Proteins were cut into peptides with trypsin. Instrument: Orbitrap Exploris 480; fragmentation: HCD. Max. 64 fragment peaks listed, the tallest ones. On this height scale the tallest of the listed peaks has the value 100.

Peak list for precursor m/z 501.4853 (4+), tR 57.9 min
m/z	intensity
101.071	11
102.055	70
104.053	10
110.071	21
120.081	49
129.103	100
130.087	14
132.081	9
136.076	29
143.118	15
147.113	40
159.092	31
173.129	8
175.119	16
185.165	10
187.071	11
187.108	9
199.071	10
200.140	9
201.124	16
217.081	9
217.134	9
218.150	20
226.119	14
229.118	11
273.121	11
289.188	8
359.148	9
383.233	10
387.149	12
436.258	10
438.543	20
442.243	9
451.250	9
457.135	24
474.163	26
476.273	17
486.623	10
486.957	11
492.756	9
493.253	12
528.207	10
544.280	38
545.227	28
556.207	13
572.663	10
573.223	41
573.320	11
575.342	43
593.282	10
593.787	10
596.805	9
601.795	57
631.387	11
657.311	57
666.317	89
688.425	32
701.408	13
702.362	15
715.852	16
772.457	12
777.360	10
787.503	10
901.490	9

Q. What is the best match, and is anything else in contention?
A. WGDDVVEDGEEAKHFAAK 99%

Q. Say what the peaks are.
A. {"imm. E": 102.055, "imm. H": 110.071, "imm. F": 120.081, "y1-H2O": 129.103, "y1-NH3": 130.087, "y1": 147.113, "imm. W": 159.092, "int(GE)": 187.071, "y2-H2O": 200.140, "y2-NH3": 201.124, "y2": 218.150, "int(VE)": 229.118, "y3": 289.188, "int(GDDV)": 387.149, "y4": 436.258, "y8-H2O^2": 442.243, "y8^2": 451.250, "b4": 474.163, "y10^2": 544.280, "y5": 573.320, "y11-NH3^2": 593.282, "y11-NH3^2 isotope": 593.787, "y11^2": 601.795, "y12-H2O^2": 657.311, "y12^2": 666.317, "y6": 701.408, "y13^2": 715.852, "y8": 901.490}

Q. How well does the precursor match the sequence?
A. Referenced to the computed m/z of 501.4840, the error is +2.6 ppm.

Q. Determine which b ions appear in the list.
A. b4.

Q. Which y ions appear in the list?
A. y1, y2, y3, y4, y5, y6, y8, y10, y11, y12 and y13.